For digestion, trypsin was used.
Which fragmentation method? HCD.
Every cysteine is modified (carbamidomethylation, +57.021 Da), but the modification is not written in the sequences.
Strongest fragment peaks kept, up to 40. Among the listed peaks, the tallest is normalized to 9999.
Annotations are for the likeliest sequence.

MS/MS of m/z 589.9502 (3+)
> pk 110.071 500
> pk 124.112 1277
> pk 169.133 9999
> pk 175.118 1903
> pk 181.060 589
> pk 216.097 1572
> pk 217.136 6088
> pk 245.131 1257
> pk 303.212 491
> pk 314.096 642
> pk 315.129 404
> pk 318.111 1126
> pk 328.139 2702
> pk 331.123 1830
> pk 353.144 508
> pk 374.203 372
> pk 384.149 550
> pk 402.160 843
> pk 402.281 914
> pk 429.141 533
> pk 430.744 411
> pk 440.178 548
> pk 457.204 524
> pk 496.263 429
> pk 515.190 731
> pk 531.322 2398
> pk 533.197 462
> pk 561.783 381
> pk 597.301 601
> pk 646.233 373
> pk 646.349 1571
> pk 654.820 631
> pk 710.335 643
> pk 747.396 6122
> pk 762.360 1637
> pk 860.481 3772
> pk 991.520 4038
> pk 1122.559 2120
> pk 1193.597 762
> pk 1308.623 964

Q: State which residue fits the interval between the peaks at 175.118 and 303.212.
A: Here the gap is 128.094, a match for lysine (K) with its residue mass of 128.095.

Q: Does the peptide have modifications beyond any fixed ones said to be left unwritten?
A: Modifications to report: none.

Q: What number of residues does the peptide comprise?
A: It contains 15 residues.

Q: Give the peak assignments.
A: y1 +R = 175.12, y2 +K = 303.21, y3 +V = 402.28, y4 +E = 531.32, y5 +D = 646.35, y6 +T = 747.40, y6++ = 374.20, y7 +I = 860.48, y7++ = 430.74, y8 +M = 991.52, y8++ = 496.26, y9 +M = 1122.56, y9++ = 561.78, y10 +A = 1193.60, y10++ = 597.30, y11 +D = 1308.62, y11++ = 654.82, y13++ +SQ = 762.36, b2 +IM = 245.13, y12-NH3++ = 710.34, a2 = 217.14, internal SQ = 216.10, internal QDA = 315.13, internal DAM = 318.11, internal SQD = 331.12, internal SQDA = 402.16

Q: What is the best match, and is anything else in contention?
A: IMSQDAMMITDEVKR
Estimated confidence: firm, 99%

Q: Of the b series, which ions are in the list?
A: b2.

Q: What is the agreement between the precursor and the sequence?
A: Calc. m/z 589.9528, error -4.4 ppm.

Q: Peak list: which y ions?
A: y1, y2, y3, y4, y5, y6, y7, y8, y9, y10, y11 and y13.